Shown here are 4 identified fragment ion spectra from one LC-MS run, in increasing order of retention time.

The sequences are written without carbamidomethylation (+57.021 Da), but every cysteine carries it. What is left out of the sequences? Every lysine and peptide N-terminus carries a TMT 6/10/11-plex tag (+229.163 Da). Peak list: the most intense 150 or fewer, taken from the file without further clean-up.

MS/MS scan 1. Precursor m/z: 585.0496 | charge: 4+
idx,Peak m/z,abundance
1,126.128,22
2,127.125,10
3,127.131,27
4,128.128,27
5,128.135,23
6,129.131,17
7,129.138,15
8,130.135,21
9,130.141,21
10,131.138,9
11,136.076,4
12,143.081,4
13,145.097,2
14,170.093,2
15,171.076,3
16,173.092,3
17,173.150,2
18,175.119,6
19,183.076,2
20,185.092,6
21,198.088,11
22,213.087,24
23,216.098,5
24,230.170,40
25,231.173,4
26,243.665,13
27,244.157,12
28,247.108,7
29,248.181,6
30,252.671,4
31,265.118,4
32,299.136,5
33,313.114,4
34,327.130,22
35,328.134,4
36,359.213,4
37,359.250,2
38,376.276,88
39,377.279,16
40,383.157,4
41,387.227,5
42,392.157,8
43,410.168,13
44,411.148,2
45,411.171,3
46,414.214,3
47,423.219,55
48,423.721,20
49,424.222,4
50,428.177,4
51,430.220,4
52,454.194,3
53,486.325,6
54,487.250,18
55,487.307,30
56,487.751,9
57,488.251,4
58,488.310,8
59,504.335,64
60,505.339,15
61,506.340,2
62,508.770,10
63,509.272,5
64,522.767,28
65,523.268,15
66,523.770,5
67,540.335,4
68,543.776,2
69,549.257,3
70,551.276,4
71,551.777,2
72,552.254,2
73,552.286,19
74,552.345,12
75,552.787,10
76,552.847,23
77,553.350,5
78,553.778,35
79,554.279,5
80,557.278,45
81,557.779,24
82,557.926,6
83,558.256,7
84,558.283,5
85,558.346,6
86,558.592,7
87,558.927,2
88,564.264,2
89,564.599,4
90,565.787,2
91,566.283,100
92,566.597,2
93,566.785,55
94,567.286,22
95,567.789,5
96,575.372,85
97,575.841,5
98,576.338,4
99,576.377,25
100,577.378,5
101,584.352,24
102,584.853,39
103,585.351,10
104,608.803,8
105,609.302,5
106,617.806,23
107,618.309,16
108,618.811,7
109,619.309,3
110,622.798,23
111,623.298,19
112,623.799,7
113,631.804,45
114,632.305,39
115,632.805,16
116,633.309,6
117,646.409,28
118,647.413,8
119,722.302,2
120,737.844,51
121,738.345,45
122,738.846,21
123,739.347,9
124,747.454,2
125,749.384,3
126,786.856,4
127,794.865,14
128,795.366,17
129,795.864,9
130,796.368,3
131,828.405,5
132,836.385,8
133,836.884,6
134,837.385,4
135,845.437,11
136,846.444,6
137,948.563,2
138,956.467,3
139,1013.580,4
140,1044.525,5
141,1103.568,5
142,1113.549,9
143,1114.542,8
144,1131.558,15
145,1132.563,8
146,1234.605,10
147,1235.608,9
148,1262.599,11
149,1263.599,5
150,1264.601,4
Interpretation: ERNTDQASMPDNTAAQK via the M+2 peak (almost certain, 99%)
Order taken from the database: R2-D5, P10-D11
Annotation: y(1) (376.28) | y(2) (504.34) | y(2)^2+ (252.67) | y(3) (575.37) | y(4) (646.41) | y(5) (747.45) | b(1) (359.21) | b(5) (845.44) | b(5)^2+ (423.22) | b(6)^2+ (487.25) | b(7) (1044.53) | b(7)^2+ (522.77) | b(8) (1131.56) | b(8)^2+ (566.28) | b(9) (1262.60) | b(9)^2+ (631.80) | b(11)^2+ (737.84) | b(12)^2+ (794.87) | y(1)-17 (359.25) | y(2)-18 (486.33) | y(2)-17 (487.31) | y(2)-17^2+ (244.16) | y(3)-17 (558.35) | b(5)-17 (828.41) | b(5)-18^2+ (414.21) | b(6)-17 (956.47) | b(8)-18 (1113.55) | b(8)-18^2+ (557.28) | b(9)-18^2+ (622.80) | b(13)-18^2+ (836.39) | a(8) (1103.57) | a(9) (1234.61) | internal AA (143.08) | internal TA-28 (145.10) | internal TA (173.09) | internal PD-28 (185.09) | internal NT-18 (198.09) | internal PD (213.09) | internal NT (216.10) | internal PDN (327.13) | internal PDNT (428.18) | intact tag (230.17) | reporter (126.13) | reporter (127.13) | reporter (127.13) | reporter (128.13) | reporter (128.14) | reporter (129.13) | reporter (129.14) | reporter (130.14) | reporter (130.14) | reporter (131.14) | intact tag M+1 (231.17) | internal PDN M+1 (328.13) | y(1) M+1 (377.28) | b(5)^2+ M+1 (423.72) | b(5)^2+ M+2 (424.22) | b(6)^2+ M+1 (487.75) | b(6)^2+ M+2 (488.25) | y(2)-17 M+1 (488.31) | y(2) M+1 (505.34) | y(2) M+2 (506.34) | b(7)^2+ M+1 (523.27) | b(7)^2+ M+2 (523.77) | b(8)-18^2+ M+1 (557.78) | b(8)-18^2+ M+2 (558.28) | b(8)^2+ M+1 (566.79) | b(8)^2+ M+2 (567.29) | b(8)^2+ M+3 (567.79) | y(3) M+1 (576.38) | y(3) M+2 (577.38) | b(9)-18^2+ M+1 (623.30) | b(9)-18^2+ M+2 (623.80) | b(9)^2+ M+1 (632.31) | b(9)^2+ M+2 (632.81) | b(9)^2+ M+3 (633.31) | y(4) M+1 (647.41) | b(11)^2+ M+1 (738.35) | b(11)^2+ M+2 (738.85) | b(11)^2+ M+3 (739.35) | b(12)^2+ M+1 (795.37) | b(12)^2+ M+2 (795.86) | b(12)^2+ M+3 (796.37) | b(13)-18^2+ M+1 (836.88) | b(13)-18^2+ M+2 (837.39) | b(5) M+1 (846.44) | b(8) M+1 (1132.56) | a(9) M+1 (1235.61) | b(9) M+1 (1263.60) | b(9) M+2 (1264.60)

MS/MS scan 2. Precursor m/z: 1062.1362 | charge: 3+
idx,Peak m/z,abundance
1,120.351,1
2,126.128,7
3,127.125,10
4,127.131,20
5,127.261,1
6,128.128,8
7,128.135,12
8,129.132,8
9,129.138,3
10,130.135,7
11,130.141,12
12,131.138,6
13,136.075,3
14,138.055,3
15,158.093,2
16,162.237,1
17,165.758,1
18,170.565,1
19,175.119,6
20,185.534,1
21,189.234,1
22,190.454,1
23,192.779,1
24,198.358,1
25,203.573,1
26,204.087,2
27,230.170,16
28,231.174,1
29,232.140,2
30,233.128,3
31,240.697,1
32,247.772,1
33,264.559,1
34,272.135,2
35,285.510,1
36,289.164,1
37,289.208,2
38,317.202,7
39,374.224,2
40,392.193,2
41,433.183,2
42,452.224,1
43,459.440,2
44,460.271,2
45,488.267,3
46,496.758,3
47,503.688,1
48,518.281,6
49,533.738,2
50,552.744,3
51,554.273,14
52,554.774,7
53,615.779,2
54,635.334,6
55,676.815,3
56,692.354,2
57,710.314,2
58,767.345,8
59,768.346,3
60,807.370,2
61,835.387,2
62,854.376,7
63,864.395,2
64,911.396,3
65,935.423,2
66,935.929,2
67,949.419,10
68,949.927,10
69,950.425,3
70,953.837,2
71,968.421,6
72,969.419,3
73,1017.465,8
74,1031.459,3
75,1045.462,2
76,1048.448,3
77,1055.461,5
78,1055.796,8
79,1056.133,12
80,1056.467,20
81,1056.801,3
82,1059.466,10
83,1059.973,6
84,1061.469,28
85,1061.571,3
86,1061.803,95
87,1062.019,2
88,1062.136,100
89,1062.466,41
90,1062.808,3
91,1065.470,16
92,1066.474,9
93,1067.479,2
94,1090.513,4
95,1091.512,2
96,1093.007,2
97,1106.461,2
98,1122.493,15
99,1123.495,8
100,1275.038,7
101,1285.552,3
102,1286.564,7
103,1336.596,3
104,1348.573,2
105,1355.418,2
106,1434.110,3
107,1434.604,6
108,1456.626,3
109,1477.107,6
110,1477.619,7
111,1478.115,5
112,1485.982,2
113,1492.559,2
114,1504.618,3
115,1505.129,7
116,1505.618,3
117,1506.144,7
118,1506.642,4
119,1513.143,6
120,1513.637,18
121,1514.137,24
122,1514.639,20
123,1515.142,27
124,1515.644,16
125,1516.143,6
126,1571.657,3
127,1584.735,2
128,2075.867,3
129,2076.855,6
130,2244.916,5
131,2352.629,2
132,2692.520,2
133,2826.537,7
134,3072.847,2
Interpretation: SGNFGGSRN(deam)MGGPYGGGNYGPGGSGGSGGYGGR via the M+2 peak (highly likely, 90%)
Order taken from the database: G6-R8, M10-G12, P13-G15, G17-N18, G26-G29
Annotation: y(1) (175.12) | y(2) (232.14) | y(3) (289.16) | y(4) (452.22) | y(8) (710.31) | y(9) (767.35) | y(10) (854.38) | y(11) (911.40) | y(12) (968.42) | y(13) (1065.47) | y(14) (1122.49) | y(15) (1285.55) | y(17) (1456.63) | y(18) (1513.64) | y(24) (2075.87) | b(1) (317.20) | b(2) (374.22) | b(3) (488.27) | b(4) (635.33) | b(5) (692.35) | b(8)^2+ (496.76) | b(9)^2+ (554.27) | b(12)^2+ (676.82) | b(15)^2+ (835.39) | b(18)^2+ (949.42) | b(20)^2+ (1059.47) | y(1)-17 (158.09) | y(3)-17 (272.14) | y(13)-17 (1048.45) | y(14)-18^2+ (552.74) | b(9)-17 (1090.51) | a(1) (289.21) | a(3) (460.27) | precursor-18^3+ (1055.46) | precursor^3+ (1061.47) | Imm-Y (136.08) | intact tag (230.17) | reporter (126.13) | reporter (127.13) | reporter (127.13) | reporter (128.13) | reporter (128.14) | reporter (129.13) | reporter (129.14) | reporter (130.14) | reporter (130.14) | reporter (131.14) | intact tag M+1 (231.17) | b(9)^2+ M+1 (554.77) | y(9) M+1 (768.35) | b(18)^2+ M+1 (949.93) | b(18)^2+ M+2 (950.43) | y(12) M+1 (969.42) | precursor-18^3+ M+1 (1055.80) | precursor-18^3+ M+2 (1056.13) | precursor-18^3+ M+3 (1056.47) | b(20)^2+ M+1 (1059.97) | precursor^3+ M+1 (1061.80) | precursor^3+ M+2 (1062.14) | precursor^3+ M+3 (1062.47) | y(13) M+1 (1066.47) | y(13) M+2 (1067.48) | b(9)-17 M+1 (1091.51) | y(14) M+1 (1123.50) | y(15) M+1 (1286.56) | y(18) M+1 (1514.64) | y(18) M+2 (1515.64) | y(24) M+1 (2076.86)

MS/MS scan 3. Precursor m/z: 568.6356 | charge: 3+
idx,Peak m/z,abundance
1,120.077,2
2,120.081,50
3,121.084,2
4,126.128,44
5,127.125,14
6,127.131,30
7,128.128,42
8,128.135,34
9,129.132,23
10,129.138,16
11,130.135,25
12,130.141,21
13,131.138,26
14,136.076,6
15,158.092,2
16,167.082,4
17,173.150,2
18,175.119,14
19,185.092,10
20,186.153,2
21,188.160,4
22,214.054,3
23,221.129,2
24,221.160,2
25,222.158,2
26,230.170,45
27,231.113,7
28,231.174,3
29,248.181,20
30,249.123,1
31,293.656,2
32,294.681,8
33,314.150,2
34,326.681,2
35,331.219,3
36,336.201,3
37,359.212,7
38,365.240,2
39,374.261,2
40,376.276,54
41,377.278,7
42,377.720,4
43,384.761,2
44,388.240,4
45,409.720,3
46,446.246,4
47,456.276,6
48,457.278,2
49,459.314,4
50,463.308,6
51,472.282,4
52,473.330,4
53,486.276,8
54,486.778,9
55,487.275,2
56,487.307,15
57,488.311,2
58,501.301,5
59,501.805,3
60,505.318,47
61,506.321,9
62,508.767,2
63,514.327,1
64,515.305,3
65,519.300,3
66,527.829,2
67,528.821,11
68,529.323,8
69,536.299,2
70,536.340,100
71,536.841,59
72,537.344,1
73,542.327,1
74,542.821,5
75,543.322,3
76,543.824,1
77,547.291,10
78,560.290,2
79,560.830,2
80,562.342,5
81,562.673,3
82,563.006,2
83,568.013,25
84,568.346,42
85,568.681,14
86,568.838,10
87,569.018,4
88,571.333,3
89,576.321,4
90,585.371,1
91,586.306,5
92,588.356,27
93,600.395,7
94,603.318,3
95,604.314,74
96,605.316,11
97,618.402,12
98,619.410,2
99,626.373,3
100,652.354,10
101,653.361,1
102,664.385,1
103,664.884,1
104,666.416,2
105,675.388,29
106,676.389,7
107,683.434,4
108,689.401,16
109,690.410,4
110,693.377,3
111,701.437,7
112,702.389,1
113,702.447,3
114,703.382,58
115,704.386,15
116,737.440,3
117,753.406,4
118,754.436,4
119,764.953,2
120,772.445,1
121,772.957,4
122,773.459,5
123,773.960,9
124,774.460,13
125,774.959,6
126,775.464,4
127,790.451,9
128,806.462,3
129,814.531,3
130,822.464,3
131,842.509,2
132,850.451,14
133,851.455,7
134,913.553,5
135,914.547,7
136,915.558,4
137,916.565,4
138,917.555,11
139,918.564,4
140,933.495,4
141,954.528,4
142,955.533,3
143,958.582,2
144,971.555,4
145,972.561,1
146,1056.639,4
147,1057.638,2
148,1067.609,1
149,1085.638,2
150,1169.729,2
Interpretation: ESTGVFTTM(ox)EK (almost certain, 99%)
Specificity: one end was not made by the enzyme | Order taken from the database: none
Annotation: y(1) (376.28) | y(2) (505.32) | y(3) (652.35) | y(3)^2+ (326.68) | y(4) (753.41) | b(1) (359.21) | b(2) (446.25) | b(3) (547.29) | b(4) (604.31) | b(5) (703.38) | b(6) (850.45) | y(2)-18 (487.31) | y(3)-64 (588.36) | y(3)-64^2+ (294.68) | y(4)-64 (689.40) | y(5)-64 (790.45) | b(4)-18 (586.31) | b(7)-18 (933.50) | a(1) (331.22) | a(3) (519.30) | a(4) (576.32) | a(5) (675.39) | Imm-F (120.08) | intact tag (230.17) | reporter (126.13) | reporter (127.13) | reporter (127.13) | reporter (128.13) | reporter (128.14) | reporter (129.13) | reporter (129.14) | reporter (130.14) | reporter (130.14) | reporter (131.14) | Imm-F M+1 (121.08) | intact tag M+1 (231.17) | y(1) M+1 (377.28) | y(2)-18 M+1 (488.31) | y(2) M+1 (506.32) | b(4) M+1 (605.32) | y(3) M+1 (653.36) | a(5) M+1 (676.39) | y(4)-64 M+1 (690.41) | b(5) M+1 (704.39) | b(6) M+1 (851.46)

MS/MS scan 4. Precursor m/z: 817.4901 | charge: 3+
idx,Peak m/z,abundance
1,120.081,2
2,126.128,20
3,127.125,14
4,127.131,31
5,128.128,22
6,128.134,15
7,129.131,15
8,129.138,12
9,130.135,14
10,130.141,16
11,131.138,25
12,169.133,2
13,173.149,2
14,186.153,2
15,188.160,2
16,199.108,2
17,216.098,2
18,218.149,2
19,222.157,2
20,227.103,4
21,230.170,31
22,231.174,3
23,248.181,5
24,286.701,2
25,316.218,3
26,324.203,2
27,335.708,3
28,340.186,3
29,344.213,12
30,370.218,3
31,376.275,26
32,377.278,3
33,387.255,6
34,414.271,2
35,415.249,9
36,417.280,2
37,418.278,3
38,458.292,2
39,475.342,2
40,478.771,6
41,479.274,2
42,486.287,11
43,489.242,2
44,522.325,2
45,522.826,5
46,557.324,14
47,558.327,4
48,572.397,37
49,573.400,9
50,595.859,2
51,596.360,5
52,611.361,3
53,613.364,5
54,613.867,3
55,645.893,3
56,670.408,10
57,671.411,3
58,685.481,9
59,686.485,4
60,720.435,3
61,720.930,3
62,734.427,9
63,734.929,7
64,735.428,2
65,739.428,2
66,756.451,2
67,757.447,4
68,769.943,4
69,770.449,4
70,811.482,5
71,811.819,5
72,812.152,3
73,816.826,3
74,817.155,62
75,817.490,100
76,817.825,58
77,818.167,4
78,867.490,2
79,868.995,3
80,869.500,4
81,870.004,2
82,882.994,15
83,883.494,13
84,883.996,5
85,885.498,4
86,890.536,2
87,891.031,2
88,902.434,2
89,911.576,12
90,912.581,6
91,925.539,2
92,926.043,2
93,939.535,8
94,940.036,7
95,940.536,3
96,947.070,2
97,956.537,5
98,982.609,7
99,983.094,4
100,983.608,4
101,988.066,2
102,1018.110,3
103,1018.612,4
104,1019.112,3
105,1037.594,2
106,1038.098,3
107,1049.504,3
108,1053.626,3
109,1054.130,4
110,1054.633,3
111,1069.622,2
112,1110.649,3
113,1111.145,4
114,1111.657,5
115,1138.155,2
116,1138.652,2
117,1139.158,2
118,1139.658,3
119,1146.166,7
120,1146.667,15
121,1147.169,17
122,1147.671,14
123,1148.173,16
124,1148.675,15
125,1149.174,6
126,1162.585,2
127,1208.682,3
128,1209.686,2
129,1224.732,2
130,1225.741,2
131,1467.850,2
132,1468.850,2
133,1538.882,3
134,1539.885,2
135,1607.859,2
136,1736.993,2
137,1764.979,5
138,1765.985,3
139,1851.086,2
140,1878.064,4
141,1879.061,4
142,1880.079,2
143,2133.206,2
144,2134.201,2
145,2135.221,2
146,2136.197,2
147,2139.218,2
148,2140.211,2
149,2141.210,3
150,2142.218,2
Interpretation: NAAALSQALRLEAPELPVK via the M+1 peak (almost certain, 99%)
Order taken from the database: L11-E12, P14-E15
Annotation: y(1) (376.28) | y(2) (475.34) | y(3) (572.40) | y(3)^2+ (286.70) | y(4) (685.48) | y(6) (911.58) | y(7) (982.61) | y(9) (1224.73) | y(14)^2+ (890.54) | y(15)^2+ (947.07) | y(17)^2+ (1018.11) | y(18)^2+ (1053.63) | b(1) (344.21) | b(2) (415.25) | b(3) (486.29) | b(4) (557.32) | b(5) (670.41) | b(6) (757.45) | b(7) (885.50) | b(8) (956.54) | b(9) (1069.62) | b(10)^2+ (613.36) | b(12) (1467.85) | b(12)^2+ (734.43) | b(13) (1538.88) | b(13)^2+ (769.94) | b(15) (1764.98) | b(15)^2+ (882.99) | b(16) (1878.06) | b(16)^2+ (939.54) | b(17)^2+ (988.07) | b(18)^2+ (1037.59) | b(6)-18 (739.43) | b(7)-18 (867.49) | a(1) (316.22) | a(2) (387.26) | a(3) (458.29) | a(15) (1736.99) | precursor-17^3+ (811.48) | precursor^3+ (817.16) | internal PE-28 (199.11) | internal SQ (216.10) | internal PE (227.10) | internal PEL (340.19) | intact tag (230.17) | reporter (126.13) | reporter (127.13) | reporter (127.13) | reporter (128.13) | reporter (128.13) | reporter (129.13) | reporter (129.14) | reporter (130.14) | reporter (130.14) | reporter (131.14) | intact tag M+1 (231.17) | y(1) M+1 (377.28) | b(4) M+1 (558.33) | y(3) M+1 (573.40) | b(10)^2+ M+1 (613.87) | b(5) M+1 (671.41) | y(4) M+1 (686.49) | b(12)^2+ M+1 (734.93) | b(12)^2+ M+2 (735.43) | b(13)^2+ M+1 (770.45) | precursor-17^3+ M+1 (811.82) | precursor-17^3+ M+2 (812.15) | precursor^3+ M+1 (817.49) | precursor^3+ M+2 (817.83) | b(15)^2+ M+1 (883.49) | b(15)^2+ M+2 (884.00) | y(14)^2+ M+1 (891.03) | y(6) M+1 (912.58) | b(16)^2+ M+1 (940.04) | b(16)^2+ M+2 (940.54) | y(7) M+1 (983.61) | y(17)^2+ M+1 (1018.61) | y(17)^2+ M+2 (1019.11) | b(18)^2+ M+1 (1038.10) | y(18)^2+ M+1 (1054.13) | y(18)^2+ M+2 (1054.63) | y(9) M+1 (1225.74) | b(12) M+1 (1468.85) | b(13) M+1 (1539.89) | b(15) M+1 (1765.99) | b(16) M+1 (1879.06) | b(16) M+2 (1880.08)

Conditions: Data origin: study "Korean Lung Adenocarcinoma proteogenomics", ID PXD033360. The material is from Homo sapiens. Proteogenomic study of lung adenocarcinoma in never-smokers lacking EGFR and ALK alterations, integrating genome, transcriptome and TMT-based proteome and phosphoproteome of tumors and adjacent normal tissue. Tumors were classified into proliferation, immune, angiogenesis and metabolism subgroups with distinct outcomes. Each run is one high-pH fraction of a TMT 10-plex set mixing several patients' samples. Conditions of this sample: material: lung tissue; clinical group: never-smoker lung adenocarcinoma without EGFR or ALK alteration; extract: tryptic peptides, high-pH reversed-phase fraction, global proteome; fraction: 10. Digest: trypsin. Which instrument and fragmentation? Q Exactive and HCD.